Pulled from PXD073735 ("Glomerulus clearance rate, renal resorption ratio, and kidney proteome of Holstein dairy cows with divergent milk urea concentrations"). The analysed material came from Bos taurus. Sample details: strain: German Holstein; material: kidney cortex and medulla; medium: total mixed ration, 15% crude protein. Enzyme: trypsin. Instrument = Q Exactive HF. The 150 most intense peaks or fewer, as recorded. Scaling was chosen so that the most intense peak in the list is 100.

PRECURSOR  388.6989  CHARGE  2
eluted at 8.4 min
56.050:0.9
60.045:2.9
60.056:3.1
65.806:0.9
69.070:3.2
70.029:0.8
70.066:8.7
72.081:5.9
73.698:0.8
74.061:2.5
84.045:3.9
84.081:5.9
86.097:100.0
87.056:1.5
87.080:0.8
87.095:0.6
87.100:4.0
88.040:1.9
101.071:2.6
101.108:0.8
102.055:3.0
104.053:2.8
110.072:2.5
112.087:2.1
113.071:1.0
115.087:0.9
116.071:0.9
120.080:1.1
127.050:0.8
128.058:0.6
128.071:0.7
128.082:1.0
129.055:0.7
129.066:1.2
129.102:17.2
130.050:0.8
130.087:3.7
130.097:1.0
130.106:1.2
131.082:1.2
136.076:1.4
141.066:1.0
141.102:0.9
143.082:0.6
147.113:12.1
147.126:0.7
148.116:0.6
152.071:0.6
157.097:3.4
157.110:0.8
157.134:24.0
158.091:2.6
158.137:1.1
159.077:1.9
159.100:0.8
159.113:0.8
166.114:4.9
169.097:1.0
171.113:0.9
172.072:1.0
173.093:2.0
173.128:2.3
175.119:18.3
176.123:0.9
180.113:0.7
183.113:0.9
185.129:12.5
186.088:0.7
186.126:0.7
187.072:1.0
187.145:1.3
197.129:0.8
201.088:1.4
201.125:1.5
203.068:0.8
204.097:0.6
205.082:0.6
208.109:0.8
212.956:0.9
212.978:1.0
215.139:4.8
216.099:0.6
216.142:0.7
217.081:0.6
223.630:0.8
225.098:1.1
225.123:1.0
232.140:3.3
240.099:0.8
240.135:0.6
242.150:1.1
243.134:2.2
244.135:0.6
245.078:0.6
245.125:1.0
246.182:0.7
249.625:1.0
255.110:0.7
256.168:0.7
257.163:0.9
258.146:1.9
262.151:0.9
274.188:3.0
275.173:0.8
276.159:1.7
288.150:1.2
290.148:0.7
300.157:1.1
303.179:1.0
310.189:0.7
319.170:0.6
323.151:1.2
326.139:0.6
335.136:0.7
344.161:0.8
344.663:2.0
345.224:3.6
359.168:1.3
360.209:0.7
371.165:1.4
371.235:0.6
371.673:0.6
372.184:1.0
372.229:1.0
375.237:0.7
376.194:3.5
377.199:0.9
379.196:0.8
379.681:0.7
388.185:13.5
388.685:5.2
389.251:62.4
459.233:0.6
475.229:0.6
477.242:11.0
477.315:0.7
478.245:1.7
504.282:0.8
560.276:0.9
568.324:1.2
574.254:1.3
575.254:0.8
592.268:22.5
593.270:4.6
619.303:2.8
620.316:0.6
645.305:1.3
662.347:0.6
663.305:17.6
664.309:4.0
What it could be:
1. IADTNSR (0.98)
Monoisotopic mass: 775.3824 Da
Error: +1.0 ppm
Backbone bonds with an ion: 6 of 6
Protein: Ubiquitin protein ligase E3 component n-recognin 4 (UBR4, A0AAA9TU63)
Protein positions: 3239-3245
Residues the ladder does not order: none
Ion assignments: 86.097 [imm. L/I]; 157.134 [a2]; 592.268 [y5]; 175.119 [y1]; 663.305 [y6]; 185.129 [b2]; 477.242 [y4]; 593.270 [y5 M+1]; 664.309 [y6 M+1]; 376.194 [y3]; 60.045 [imm. S]; 158.091 [y1-NH3]; 74.061 [imm. T]; 112.087 [imm. R-NH3]; 159.077 [internal AD-CO]; 88.040 [imm. D]; 478.245 [y4 M+1]; 87.056 [imm. N]; 574.254 [y5-H2O]; 359.168 [y3-NH3]; 323.151 [y6-H2O^2]; 300.157 [b3]; 158.137 [a2 M+1]; 187.072 [internal AD]; 245.125 [y2-NH3]; 262.151 [y2]; 377.199 [y3 M+1]; 176.123 [y1 M+1]; 157.110 [y1-H2O]; 575.254 [y5-H2O M+1]; 217.081 [internal DT]; 216.099 [internal TN]; 459.233 [y4-H2O]